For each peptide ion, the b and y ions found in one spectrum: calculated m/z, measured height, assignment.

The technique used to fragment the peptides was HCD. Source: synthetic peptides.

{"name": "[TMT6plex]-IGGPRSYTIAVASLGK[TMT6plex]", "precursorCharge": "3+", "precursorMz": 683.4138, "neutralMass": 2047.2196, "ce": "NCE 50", "data": [[317.210, 2, "y4^2"], [343.254, 58, "b1"], [355.729, 24, "b5^2"], [376.276, 49, "y1"], [399.245, 7, "b6^2"], [400.276, 41, "b2"], [433.297, 100, "y2"], [457.297, 77, "b3"], [480.777, 6, "b7^2"], [531.301, 32, "b8^2"], [546.381, 22, "y3"], [554.350, 6, "b4"], [587.843, 26, "b9^2"], [623.361, 31, "b10^2"], [633.413, 22, "y4"], [672.896, 7, "b11^2"], [704.450, 20, "y5"], [710.451, 4, "b5"], [803.519, 4, "y6"], [874.556, 4, "y7"], [1061.594, 9, "b8"], [1174.678, 4, "b9"], [1245.715, 4, "b10"]]}

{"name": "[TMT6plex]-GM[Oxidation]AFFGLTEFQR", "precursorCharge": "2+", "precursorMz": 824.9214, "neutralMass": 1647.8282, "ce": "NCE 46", "data": [[175.119, 100, "y1"], [287.192, 48, "b1"], [303.178, 16, "y2"], [434.227, 15, "b2"], [450.246, 46, "y3"], [499.259, 2, "y8^2"], [505.264, 16, "b3"], [579.289, 25, "y4"], [652.333, 12, "b4"], [680.336, 9, "y5"], [793.420, 25, "y6"], [799.401, 3, "b5"], [850.442, 12, "y7"], [856.422, 8, "b6"], [997.510, 10, "y8"], [1144.579, 7, "y9"], [1215.616, 19, "y10"]]}

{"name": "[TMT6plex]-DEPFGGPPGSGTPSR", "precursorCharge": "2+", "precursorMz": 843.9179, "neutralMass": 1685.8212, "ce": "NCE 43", "data": [[175.119, 24, "y1"], [262.151, 2, "y2"], [345.197, 100, "b1"], [359.204, 17, "y3"], [460.251, 3, "y4"], [474.240, 47, "b2"], [517.273, 4, "y5"], [571.292, 11, "b3"], [604.305, 3, "y6"], [661.326, 2, "y7"], [718.361, 6, "b4"], [758.379, 7, "y8"], [775.382, 8, "b5"], [832.404, 21, "b6"], [855.432, 7, "y9"], [912.453, 4, "y10"], [969.475, 6, "y11"], [1116.543, 2, "y12"], [1170.563, 2, "b10"], [1213.596, 11, "y13"], [1342.639, 3, "y14"]]}

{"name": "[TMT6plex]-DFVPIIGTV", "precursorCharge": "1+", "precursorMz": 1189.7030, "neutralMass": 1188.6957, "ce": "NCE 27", "data": [[345.197, 6, "b1"], [389.239, 3, "y4"], [492.266, 18, "b2"], [591.334, 100, "b3"], [599.376, 29, "y6"], [688.387, 6, "b4"], [698.445, 2, "y7"], [801.471, 33, "b5"], [845.513, 1, "y8"], [914.555, 43, "b6"], [971.576, 11, "b7"], [1072.624, 10, "b8"]]}

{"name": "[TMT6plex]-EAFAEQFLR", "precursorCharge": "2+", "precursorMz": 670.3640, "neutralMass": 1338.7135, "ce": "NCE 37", "data": [[175.119, 100, "y1"], [288.203, 9, "y2"], [359.213, 53, "b1"], [430.250, 30, "b2"], [435.271, 8, "y3"], [563.330, 38, "y4"], [577.318, 52, "b3"], [648.355, 68, "b4"], [692.373, 9, "y5"], [763.410, 19, "y6"], [777.398, 78, "b5"], [905.457, 82, "b6"], [910.478, 24, "y7"], [981.515, 62, "y8"], [1052.525, 38, "b7"], [1165.609, 18, "b8"]]}

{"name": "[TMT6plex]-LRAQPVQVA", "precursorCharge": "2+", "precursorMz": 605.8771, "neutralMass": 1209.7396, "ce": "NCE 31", "data": [[189.123, 8, "y2"], [317.182, 3, "y3"], [349.729, 4, "b4^2"], [398.256, 3, "b5^2"], [447.790, 14, "b6^2"], [511.819, 100, "b7^2"], [513.303, 4, "y5"], [561.353, 45, "b8^2"], [698.451, 8, "b4"], [894.572, 9, "b6"], [1022.631, 11, "b7"]]}

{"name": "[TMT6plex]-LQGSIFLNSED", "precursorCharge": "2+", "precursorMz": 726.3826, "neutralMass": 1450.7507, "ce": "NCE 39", "data": [[134.045, 7, "y1"], [263.087, 5, "y2"], [343.254, 14, "b1"], [350.119, 4, "y3"], [464.162, 1, "y4"], [471.313, 13, "b2"], [528.334, 10, "b3"], [615.366, 65, "b4"], [728.450, 100, "b5"], [875.519, 83, "b6"], [988.603, 18, "b7"], [1102.646, 10, "b8"], [1189.678, 1, "b9"]]}

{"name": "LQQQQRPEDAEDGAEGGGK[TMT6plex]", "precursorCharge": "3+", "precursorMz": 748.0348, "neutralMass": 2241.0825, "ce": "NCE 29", "data": [[242.150, 20, "b2"], [245.663, 2, "y3^2"], [370.208, 7, "b3"], [376.276, 9, "y1"], [433.297, 15, "y2"], [490.319, 32, "y3"], [547.340, 100, "y4"], [597.797, 3, "b10^2"], [676.383, 49, "y5"], [719.831, 7, "b12^2"], [730.839, 6, "y13^2"], [747.420, 8, "y6"], [782.427, 13, "b6"], [783.861, 6, "b14^2"], [804.441, 19, "y7"], [808.889, 7, "y14^2"], [872.919, 7, "y15^2"], [919.468, 12, "y8"], [936.948, 7, "y16^2"], [1000.977, 12, "y17^2"], [1008.522, 3, "b8"], [1048.511, 4, "y9"], [1123.549, 6, "b9"], [1323.629, 8, "b11"], [1438.656, 3, "b12"], [1566.714, 6, "b14"]]}